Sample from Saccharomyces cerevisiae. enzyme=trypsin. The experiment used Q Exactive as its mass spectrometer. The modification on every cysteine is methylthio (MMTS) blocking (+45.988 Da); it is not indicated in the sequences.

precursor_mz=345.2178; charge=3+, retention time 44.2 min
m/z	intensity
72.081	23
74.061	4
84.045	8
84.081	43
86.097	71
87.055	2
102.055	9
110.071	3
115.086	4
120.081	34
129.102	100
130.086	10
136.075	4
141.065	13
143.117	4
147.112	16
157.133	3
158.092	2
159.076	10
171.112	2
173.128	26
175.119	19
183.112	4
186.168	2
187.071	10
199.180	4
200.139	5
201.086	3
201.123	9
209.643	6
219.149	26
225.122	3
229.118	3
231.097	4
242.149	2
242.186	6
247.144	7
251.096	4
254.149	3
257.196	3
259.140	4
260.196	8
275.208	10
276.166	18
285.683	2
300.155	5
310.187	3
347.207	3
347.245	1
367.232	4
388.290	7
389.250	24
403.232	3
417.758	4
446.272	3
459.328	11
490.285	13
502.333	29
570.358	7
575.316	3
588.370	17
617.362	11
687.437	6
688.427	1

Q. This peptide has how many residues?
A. The peptide has 9 residues.

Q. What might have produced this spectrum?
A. AKFVEALKK (99%)

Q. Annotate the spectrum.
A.
* 129.102 = y1-H2O+
* 86.097 = L/I immonium
* 84.081 = K-NH3 immonium
* 120.081 = F immonium
* 72.081 = V immonium
* 588.370 = y5+
* 147.112 = y1+
* 459.328 = y4+
* 275.208 = y2+
* 130.086 = y1-NH3+
* 102.055 = E immonium
* 84.045 = E-H2O immonium
* 570.358 = y5-H2O+
* 388.290 = y3+
* 687.437 = y6+
* 200.139 = b2+
* 300.155 = int VEA
* 74.061 = y1++
* 183.112 = b2-NH3+
* 417.758 = y7++
* 446.272 = b4+
* 575.316 = b5+
* 347.207 = b3+
* 257.196 = y2-H2O+
* 285.683 = y5-H2O++